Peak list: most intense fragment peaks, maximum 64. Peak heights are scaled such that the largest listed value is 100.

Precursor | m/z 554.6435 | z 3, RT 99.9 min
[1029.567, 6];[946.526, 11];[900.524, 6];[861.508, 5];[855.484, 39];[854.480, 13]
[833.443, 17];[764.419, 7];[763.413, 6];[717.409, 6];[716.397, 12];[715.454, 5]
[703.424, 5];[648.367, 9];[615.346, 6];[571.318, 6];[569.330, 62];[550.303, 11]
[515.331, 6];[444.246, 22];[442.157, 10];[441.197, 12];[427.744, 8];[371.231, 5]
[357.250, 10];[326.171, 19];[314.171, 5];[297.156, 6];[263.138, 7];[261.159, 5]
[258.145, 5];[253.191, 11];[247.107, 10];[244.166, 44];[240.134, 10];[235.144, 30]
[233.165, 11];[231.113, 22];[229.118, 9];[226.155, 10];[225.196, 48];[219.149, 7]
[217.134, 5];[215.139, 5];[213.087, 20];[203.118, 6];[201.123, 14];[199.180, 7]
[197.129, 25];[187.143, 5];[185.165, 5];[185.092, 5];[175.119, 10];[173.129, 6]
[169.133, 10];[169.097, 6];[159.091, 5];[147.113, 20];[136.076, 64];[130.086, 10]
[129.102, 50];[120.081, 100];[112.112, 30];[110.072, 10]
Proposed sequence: YVEKLEALFPDLPK
Conf.: 99%
PTMs: none; Precursor error: +0.6 ppm; Bonds covered: 9 of 13; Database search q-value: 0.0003; Precursor neutral mass: 1660.909 Da
Peak identities:
[1029.567, 6] y9;[946.526, 11] b8;[900.524, 6] y8;[861.508, 5] ?;[855.484, 39] ?;[854.480, 13] ?
[833.443, 17] b7;[764.419, 7] ?;[763.413, 6] ?;[717.409, 6] ?;[716.397, 12] y6;[715.454, 5] ?
[703.424, 5] ?;[648.367, 9] ?;[615.346, 6] b5-18;[571.318, 6] ?;[569.330, 62] y5;[550.303, 11] ?
[515.331, 6] ?;[444.246, 22] ?;[442.157, 10] ?;[441.197, 12] ?;[427.744, 8] ?;[371.231, 5] internal EKL
[357.250, 10] y3;[326.171, 19] internal PDL;[314.171, 5] internal LEA;[297.156, 6] ?;[263.138, 7] b2;[261.159, 5] internal LF
[258.145, 5] internal EK;[253.191, 11] ?;[247.107, 10] ?;[244.166, 44] y2;[240.134, 10] internal EK-18;[235.144, 30] a2
[233.165, 11] internal LF-28;[231.113, 22] ?;[229.118, 9] internal VE;[226.155, 10] y2-18;[225.196, 48] ?;[219.149, 7] ?
[217.134, 5] ?;[215.139, 5] ?;[213.087, 20] internal PD;[203.118, 6] ?;[201.123, 14] internal VE-28;[199.180, 7] ?
[197.129, 25] ?;[187.143, 5] ?;[185.165, 5] ?;[185.092, 5] internal PD-28;[175.119, 10] ?;[173.129, 6] ?
[169.133, 10] ?;[169.097, 6] ?;[159.091, 5] ?;[147.113, 20] y1;[136.076, 64] imm. Y;[130.086, 10] y1-17
[129.102, 50] y1-18;[120.081, 100] imm. F;[112.112, 30] ?;[110.072, 10] ?

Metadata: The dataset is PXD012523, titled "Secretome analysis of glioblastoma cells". The sample was obtained from Homo sapiens. The proteins were cleaved with trypsin. Acquired on Q Exactive.